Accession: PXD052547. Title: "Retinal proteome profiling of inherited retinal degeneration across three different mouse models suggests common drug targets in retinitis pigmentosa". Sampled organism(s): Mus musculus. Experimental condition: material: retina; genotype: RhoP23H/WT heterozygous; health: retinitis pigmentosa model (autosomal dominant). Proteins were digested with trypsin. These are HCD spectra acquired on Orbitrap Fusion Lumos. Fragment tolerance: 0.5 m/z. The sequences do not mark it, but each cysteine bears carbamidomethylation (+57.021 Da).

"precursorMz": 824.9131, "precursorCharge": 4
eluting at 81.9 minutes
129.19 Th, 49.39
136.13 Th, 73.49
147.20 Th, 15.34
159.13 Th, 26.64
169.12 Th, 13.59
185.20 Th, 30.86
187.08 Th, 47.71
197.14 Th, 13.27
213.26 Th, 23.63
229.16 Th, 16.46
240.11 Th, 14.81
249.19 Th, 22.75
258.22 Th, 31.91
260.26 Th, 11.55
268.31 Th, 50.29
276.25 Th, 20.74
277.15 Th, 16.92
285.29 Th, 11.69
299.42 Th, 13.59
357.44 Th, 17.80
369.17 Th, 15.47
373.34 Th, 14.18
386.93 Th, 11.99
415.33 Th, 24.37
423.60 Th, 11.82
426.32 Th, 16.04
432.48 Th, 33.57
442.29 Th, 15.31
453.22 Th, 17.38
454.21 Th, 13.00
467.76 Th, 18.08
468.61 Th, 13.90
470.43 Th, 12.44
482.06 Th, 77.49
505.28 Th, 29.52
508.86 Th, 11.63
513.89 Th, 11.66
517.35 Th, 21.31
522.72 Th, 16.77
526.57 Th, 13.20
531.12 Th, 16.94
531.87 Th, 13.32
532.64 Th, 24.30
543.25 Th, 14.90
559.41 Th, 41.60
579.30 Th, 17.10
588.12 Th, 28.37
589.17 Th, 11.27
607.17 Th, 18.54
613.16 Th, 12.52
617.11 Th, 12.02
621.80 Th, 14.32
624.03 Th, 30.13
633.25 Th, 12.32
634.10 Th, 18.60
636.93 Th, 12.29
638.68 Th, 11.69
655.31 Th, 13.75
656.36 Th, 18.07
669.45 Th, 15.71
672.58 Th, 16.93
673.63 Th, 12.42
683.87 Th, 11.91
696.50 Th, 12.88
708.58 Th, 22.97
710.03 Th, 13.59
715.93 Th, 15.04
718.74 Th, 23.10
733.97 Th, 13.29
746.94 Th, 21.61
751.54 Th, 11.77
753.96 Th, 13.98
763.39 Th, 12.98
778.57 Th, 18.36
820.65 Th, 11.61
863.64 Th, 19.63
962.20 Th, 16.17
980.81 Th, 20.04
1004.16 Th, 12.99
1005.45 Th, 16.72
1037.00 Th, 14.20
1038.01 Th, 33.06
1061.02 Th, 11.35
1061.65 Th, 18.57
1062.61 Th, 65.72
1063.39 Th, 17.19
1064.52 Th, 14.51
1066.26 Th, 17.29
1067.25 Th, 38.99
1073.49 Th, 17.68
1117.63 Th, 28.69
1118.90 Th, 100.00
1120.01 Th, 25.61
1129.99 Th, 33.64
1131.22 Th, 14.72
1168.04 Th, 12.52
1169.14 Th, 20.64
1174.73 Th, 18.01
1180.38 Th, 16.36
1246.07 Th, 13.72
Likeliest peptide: unassigned